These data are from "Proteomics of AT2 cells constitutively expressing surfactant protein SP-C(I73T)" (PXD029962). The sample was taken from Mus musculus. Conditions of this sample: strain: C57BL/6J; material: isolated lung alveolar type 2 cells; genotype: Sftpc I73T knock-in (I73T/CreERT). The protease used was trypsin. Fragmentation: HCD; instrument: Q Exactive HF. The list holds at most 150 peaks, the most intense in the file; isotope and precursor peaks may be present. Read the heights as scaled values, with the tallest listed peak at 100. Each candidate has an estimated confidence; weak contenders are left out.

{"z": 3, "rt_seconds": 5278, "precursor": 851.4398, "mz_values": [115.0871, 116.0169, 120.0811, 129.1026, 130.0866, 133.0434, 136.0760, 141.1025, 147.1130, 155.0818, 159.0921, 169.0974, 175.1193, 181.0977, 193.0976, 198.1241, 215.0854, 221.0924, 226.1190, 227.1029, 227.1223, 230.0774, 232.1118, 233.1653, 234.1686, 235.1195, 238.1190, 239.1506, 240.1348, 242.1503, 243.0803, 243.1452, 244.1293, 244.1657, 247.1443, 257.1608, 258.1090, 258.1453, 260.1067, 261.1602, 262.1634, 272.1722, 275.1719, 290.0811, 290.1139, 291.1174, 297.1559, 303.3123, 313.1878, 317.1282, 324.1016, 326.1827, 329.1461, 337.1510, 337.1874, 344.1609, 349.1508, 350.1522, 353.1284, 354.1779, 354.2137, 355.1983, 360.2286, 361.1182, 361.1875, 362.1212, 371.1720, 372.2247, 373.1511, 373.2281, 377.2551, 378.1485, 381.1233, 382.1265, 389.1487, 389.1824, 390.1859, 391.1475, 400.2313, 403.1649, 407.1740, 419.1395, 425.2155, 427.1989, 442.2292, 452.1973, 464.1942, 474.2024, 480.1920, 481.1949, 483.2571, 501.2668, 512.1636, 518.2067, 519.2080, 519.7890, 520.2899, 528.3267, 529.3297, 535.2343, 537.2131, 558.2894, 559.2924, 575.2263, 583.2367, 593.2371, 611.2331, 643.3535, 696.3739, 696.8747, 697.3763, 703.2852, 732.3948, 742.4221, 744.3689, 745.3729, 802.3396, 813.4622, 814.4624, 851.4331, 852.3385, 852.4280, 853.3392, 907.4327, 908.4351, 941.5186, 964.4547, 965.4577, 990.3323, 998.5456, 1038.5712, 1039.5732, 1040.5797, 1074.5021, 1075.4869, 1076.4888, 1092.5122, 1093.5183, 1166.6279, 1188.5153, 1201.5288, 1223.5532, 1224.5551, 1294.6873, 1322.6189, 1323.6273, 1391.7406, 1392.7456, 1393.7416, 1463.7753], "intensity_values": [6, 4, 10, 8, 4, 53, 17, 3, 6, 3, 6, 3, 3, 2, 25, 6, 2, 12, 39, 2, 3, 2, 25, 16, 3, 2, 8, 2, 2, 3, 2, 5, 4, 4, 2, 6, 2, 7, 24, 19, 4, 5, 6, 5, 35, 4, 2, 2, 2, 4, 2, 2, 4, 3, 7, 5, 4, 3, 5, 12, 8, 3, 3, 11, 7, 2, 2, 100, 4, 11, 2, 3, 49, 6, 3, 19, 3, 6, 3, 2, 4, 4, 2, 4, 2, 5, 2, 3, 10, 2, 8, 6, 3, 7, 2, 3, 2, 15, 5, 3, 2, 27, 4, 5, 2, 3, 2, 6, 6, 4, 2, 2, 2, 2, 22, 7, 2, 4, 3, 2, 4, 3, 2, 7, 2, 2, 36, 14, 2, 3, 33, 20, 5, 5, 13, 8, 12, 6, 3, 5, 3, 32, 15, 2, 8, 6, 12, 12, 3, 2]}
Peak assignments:
y1 +R	175.1193
y2 +P	272.1722
y3 +Q	400.2313
y4 +K	528.3267
y5 +D	643.3535
y6 +V	742.4221
y7 +A	813.4622
y8 +Q	941.5186
y9 +P	1038.5712
y9++	519.7890
y10 +Q	1166.6279
y12 +GA	1294.6873
y13 +P	1391.7406
y13++	696.3739
b2 +LF	261.1602
b3 +V	360.2286
a2	233.1653
p+++	851.4331
immonium F	120.0811
immonium C(cam)	133.0434
a2 isotope	234.1686
b2 isotope	262.1634
y9++ isotope	520.2899
y4 isotope	529.3297
y13++ isotope	696.8747
y13++ 2nd isotope	697.3763
y7 isotope	814.4624
y9 isotope	1039.5732
y9 2nd isotope	1040.5797
y13 isotope	1392.7456
y13 2nd isotope	1393.7416
Peptide candidates:
- LFVC[+57.0215]EALQEAPGAQPQAVDKQPR: 90%
Mods: carbamidomethylation on C4 | Mass error: +4.8 ppm | Matched intensity: 22% | Backbone bonds with an ion: 14 of 22 | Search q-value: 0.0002 | Source protein: Intraflagellar transport protein 140 homolog (Ift140, E9PY46) | Location: 660-682 | Organism: Mus musculus | Order taken from the database: L1-F2, C4-A10, G12-A13
Likely co-fragmented peptide: GYC[+57.0215]VMQGYWGEPQK (2+, m/z 851.88): y1 147.1130, b2 221.0924, y2 275.1719, y3 372.2247, b3 381.1233, b4 480.1920, y4 501.2668, y5 558.2894, b5 611.2331, y6 744.3689, y7 907.4327, y8 964.4547, y9 1092.5122, y10 1223.5532, y11 1322.6189